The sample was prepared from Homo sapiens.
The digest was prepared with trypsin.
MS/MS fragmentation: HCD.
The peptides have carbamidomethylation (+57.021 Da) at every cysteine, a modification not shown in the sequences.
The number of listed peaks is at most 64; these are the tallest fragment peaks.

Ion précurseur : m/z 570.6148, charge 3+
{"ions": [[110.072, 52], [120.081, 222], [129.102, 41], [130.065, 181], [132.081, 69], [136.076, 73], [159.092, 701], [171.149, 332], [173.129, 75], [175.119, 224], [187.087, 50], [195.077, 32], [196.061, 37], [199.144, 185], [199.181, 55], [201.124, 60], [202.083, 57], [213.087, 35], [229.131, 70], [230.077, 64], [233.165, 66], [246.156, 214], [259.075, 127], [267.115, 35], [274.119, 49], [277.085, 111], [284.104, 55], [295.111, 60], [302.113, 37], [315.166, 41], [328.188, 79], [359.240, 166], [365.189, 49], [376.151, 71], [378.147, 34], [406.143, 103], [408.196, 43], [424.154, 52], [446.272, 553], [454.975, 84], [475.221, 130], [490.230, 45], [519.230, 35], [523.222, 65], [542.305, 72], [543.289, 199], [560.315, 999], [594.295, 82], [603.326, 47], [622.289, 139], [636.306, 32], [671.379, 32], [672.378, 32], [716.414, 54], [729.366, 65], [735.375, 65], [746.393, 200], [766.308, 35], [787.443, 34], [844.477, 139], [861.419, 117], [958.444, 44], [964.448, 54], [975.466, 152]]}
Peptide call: VVEM[+15.9949]FLNDWNSIAR
Certainty: 0.99
Modified residues: oxidation on M4
Elemental formula: C76H116N20O23S
Precursor mass error: -1.0 ppm
From protein: Mediator of RNA polymerase II transcription subunit 14 (MED14, O60244)
Organism: Homo sapiens
Measured neutral mass: 1708.823 Da
Assigned peaks: y5 = 560.315, W immonium = 159.092, y4 = 446.272, a2 = 171.149, y1 = 175.119, F immonium = 120.081, y2 = 246.156, y6 = 746.393, y5-NH3 = 543.289, b2 = 199.144, y3 = 359.240, y8 = 975.466, b5 = 622.289, b4 = 475.221, EM[+15.9949]-H2O internal = 259.075, y7 = 861.419, EM[+15.9949] internal = 277.085, EM[+15.9949]F-H2O internal = 406.143, a5 = 594.295, b3 = 328.188, SI-CO internal = 173.129, y5-H2O = 542.305, VEM[+15.9949] internal = 376.151, y2-NH3 = 229.131, VEM[+15.9949]F internal = 523.222, y6-NH3 = 729.366, b6 = 735.375, ND internal = 230.077, SI internal = 201.124, M[+15.9949]F internal = 295.111, NS internal = 202.083, b8 = 964.448, EM[+15.9949]F internal = 424.154, DW-CO internal = 274.119, y6-NH3++ = 365.189, FLND internal = 490.230, y8-NH3 = 958.444, M[+15.9949]FL internal = 408.196, NSI internal = 315.166, DW internal = 302.113, M[+15.9949]F-CO internal = 267.115, b6-CH4SO = 671.379